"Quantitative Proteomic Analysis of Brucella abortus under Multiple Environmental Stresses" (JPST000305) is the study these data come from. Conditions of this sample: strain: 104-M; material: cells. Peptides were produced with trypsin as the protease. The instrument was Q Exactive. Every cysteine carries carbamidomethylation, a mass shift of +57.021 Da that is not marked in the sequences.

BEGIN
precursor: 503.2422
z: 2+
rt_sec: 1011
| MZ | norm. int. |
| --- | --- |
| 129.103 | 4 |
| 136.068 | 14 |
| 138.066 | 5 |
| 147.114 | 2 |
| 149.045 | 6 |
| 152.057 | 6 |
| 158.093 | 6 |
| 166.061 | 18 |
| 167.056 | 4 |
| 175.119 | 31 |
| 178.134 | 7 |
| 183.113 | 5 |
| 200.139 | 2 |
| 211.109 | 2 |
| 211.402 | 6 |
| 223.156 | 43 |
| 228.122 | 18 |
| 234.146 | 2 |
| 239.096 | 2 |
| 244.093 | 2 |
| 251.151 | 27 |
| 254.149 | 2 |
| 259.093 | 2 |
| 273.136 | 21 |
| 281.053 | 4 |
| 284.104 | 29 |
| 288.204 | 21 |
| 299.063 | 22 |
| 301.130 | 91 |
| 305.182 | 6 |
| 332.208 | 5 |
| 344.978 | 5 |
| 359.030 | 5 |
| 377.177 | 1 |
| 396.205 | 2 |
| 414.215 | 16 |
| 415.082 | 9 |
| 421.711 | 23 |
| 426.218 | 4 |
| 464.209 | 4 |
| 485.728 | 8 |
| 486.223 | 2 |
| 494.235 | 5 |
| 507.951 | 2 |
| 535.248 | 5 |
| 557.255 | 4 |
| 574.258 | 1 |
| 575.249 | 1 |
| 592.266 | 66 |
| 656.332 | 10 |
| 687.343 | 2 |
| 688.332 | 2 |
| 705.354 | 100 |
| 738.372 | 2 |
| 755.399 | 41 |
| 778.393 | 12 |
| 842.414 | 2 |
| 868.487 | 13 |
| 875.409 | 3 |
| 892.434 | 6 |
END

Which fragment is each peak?
y1 at 175.119, y3 at 377.177, y4 at 464.209, y5 at 535.248, y6 at 592.266, y7 at 705.354, y8 at 842.414, y8++ at 421.711, b2 at 301.130, b3 at 414.215, y1-NH3 at 158.093, y6-H2O at 574.258, y6-NH3 at 575.249, y7-H2O at 687.343, y7-NH3 at 688.332, b3-H2O at 396.205, a2 at 273.136, precursor-H2O++ at 494.235, internal-HL-CO at 223.156, internal-HL at 251.151

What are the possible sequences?
YHLGASSDR, probability 0.99

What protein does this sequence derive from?
2-oxoglutarate dehydrogenase E1 component (sucA, Q57AX5), residues 344 to 352.